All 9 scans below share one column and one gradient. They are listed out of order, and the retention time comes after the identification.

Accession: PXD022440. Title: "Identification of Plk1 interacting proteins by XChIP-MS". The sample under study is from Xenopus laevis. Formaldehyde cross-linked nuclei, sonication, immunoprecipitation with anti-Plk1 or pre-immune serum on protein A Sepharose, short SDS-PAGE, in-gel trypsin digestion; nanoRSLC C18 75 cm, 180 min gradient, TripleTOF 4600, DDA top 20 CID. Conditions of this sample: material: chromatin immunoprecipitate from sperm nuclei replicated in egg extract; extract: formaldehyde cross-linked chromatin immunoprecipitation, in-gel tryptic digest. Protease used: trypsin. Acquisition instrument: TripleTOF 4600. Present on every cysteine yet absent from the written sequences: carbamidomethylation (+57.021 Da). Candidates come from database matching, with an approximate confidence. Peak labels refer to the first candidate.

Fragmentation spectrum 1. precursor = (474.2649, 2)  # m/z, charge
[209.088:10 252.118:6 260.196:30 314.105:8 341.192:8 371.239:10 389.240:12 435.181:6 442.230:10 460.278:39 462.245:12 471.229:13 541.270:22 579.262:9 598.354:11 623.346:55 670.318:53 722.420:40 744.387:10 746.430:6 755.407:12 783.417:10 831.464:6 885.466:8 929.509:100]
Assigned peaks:
209.09,b2-17
260.20,y2
389.24,y3
460.28,y4
471.23,b4-17
541.27,b5-18
623.35,y5
670.32,b6-18
722.42,y6
783.42,b7-18
What it could be:
- QPVYAELK - 0.99
Eluted at 53.4 min

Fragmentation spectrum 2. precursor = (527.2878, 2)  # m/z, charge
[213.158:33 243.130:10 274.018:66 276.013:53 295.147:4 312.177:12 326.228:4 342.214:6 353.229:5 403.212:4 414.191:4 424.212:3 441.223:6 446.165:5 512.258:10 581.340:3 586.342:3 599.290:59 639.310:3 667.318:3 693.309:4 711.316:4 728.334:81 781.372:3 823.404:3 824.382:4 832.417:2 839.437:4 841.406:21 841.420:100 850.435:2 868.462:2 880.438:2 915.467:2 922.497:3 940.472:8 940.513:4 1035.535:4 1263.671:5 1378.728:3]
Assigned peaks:
213.16,b2
295.15,y2-17
312.18,y2
441.22,y3
512.26,y4
599.29,y5
711.32,y6-17
728.33,y6
823.40,y7-18
824.38,y7-17
841.42,y7
940.47,y8
What it could be:
- LVIESAEHR - 0.99
Eluted at 32.4 min

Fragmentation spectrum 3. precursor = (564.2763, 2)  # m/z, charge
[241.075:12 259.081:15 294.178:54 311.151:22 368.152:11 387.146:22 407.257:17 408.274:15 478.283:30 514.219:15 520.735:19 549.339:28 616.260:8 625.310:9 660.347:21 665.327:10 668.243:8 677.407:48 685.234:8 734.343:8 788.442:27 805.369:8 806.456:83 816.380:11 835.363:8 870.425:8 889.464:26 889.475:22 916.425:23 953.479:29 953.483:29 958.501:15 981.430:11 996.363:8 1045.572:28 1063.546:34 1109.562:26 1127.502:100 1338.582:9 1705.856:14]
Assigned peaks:
294.18,y2
549.34,y5
677.41,y6
788.44,y7-18
806.46,y7
889.48,y8-64
953.48,y8
981.43,b9
What it could be:
- SSM[Oxidation]EQAALFK - 0.99
Eluted at 52.3 min

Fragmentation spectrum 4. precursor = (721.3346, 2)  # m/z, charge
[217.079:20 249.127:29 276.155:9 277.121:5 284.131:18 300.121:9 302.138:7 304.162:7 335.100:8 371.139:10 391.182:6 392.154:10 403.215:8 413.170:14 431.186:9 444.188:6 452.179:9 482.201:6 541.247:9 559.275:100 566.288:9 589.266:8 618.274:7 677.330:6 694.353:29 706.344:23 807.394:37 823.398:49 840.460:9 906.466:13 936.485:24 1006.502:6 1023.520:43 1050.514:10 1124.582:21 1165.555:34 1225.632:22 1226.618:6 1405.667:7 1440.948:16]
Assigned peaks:
249.13,a2
276.16,y2
277.12,b2
391.18,y3
413.17,internal PADE
559.28,y5
706.34,y6
807.39,y7
906.47,y8
1050.51,y10
1165.56,y11
What it could be:
- FEDGSVTFPADEK - 0.99
Eluted at 80.4 min

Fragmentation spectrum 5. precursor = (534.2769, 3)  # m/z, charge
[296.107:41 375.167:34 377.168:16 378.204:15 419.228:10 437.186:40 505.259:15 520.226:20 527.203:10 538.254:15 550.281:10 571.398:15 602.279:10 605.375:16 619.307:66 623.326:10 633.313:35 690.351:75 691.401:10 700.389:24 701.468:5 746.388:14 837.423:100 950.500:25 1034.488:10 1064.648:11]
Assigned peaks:
375.17,b3
437.19,internal ICY
505.26,y4
520.23,b4-18
602.28,y5-17
619.31,y5
633.31,b5-18
690.35,y6
746.39,b6-18
837.42,y7
950.50,y8
What it could be:
- TICYLLFANQTEK - 0.99
Eluted at 115.6 min

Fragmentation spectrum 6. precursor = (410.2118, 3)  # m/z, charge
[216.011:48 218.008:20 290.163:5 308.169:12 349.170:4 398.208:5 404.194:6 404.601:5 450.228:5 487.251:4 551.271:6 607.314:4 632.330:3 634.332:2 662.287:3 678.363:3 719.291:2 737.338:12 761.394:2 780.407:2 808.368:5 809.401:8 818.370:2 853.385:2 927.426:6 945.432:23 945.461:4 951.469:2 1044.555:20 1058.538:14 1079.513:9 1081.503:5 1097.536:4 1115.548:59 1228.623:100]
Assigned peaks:
349.17,y3
450.23,y4
551.27,y5
662.29,y6-18
678.36,b7
737.34,y7
761.39,b8-18
808.37,y8
927.43,y9-18
945.43,y9
1058.54,y10
1097.54,y11-18
1115.55,y11
1228.62,precursor
What it could be:
- LGIHAGETTSDK - 0.99
Eluted at 27.3 min

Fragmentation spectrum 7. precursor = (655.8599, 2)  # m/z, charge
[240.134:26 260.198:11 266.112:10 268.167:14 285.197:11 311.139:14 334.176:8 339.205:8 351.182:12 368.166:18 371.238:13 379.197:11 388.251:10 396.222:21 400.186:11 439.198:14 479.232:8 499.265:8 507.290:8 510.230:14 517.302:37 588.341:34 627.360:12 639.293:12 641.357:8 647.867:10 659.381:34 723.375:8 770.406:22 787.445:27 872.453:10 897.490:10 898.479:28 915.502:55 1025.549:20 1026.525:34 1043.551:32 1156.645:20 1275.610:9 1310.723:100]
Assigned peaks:
260.20,y2
268.17,b3
339.21,internal PLQ
371.24,y3-17
379.20,b4-17
388.25,y3
396.22,b4
400.19,internal QAAE
517.30,y4
588.34,y5
627.36,y11^2
641.36,y6-18
659.38,y6
723.38,b7
770.41,y7-17
787.45,y7
897.49,y8-18
898.48,y8-17
915.50,y8
1025.55,y9-18
1026.53,y9-17
1043.55,y9
1156.65,y10
1310.72,precursor
What it could be:
- GPLQQQAAEQIK - 0.99
Eluted at 50.5 min

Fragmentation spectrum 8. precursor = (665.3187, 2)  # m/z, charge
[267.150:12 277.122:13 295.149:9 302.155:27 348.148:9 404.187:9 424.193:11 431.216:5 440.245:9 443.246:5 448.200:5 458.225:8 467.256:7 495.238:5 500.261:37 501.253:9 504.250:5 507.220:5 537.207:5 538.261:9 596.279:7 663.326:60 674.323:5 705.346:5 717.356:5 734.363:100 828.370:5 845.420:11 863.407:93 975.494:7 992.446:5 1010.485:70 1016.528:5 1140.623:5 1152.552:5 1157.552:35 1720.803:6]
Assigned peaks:
267.15,internal FF-28
277.12,internal FE
295.15,internal FF
302.16,b3-18
424.19,internal FFE
443.25,y4
500.26,y5
596.28,b5
663.33,y6
734.36,y7
863.41,y8
1010.49,y9
1157.55,y10
What it could be:
- ATFFEAYGNGPR - 0.99
Eluted at 85.9 min

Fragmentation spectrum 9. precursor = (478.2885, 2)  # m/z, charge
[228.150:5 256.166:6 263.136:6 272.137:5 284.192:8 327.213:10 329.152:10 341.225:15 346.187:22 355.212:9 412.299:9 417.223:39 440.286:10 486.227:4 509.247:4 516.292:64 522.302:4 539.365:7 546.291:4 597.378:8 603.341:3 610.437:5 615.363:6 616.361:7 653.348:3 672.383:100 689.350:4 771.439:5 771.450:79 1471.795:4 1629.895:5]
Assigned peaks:
256.17,internal VGV
272.14,y3-17
329.15,y4-17
341.23,b4
346.19,y4
417.22,y5
440.29,b5
516.29,y6
539.37,b6
615.36,y7
672.38,y8
771.45,y9
What it could be:
- AIVGVVAGGGR - 0.99
Eluted at 56.0 min